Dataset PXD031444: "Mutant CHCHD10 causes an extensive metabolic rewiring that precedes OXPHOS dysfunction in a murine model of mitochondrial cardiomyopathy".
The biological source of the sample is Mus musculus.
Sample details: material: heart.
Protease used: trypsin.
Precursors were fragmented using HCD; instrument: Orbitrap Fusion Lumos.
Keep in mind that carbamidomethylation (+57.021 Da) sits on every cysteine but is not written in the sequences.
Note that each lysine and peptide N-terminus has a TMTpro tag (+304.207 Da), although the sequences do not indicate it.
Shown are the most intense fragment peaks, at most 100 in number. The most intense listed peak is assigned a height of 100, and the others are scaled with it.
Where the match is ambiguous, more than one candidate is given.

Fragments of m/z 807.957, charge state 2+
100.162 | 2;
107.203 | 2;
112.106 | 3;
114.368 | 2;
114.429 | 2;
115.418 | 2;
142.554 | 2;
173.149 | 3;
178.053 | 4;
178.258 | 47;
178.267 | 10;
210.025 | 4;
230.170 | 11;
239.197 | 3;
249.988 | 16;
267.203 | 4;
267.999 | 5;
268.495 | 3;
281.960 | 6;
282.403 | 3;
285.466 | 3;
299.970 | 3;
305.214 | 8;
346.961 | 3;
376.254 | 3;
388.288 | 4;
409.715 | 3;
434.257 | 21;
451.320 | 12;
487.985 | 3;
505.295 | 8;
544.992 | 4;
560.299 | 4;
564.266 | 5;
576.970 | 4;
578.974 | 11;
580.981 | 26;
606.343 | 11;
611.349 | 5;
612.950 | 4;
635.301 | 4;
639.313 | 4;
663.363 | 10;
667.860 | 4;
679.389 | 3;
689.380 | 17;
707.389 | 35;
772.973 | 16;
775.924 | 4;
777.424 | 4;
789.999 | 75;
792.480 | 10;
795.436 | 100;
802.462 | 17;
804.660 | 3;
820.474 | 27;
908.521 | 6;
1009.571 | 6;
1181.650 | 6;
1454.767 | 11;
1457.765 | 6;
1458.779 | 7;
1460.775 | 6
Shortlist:
#1 EATTIPSCK	99%
Calculated mass: 1613.8944 Da
Explained intensity: 44%
Bond coverage: 7 of 8
From protein: Nascent polypeptide-associated complex subunit alpha, muscle-specific form (Naca, P70670)
Protein positions: 1671-1679
Organism: Mus musculus
Measured neutral mass: 1613.899 Da
Order not fixed by the main ion series: P6-S7
Assigned peaks: intact tag 305.214, b1+ 434.257, y1+ 451.320, b2+ 505.295, b3+ 606.343, y2+ 611.349, b4-H2O+ 689.380, b4+ 707.389, y4-H2O+ 777.424, a5+ 792.480, y4+ 795.436, b5-H2O+ 802.462, b5+ 820.474, y5+ 908.521, y6+ 1009.571, y8+ 1181.650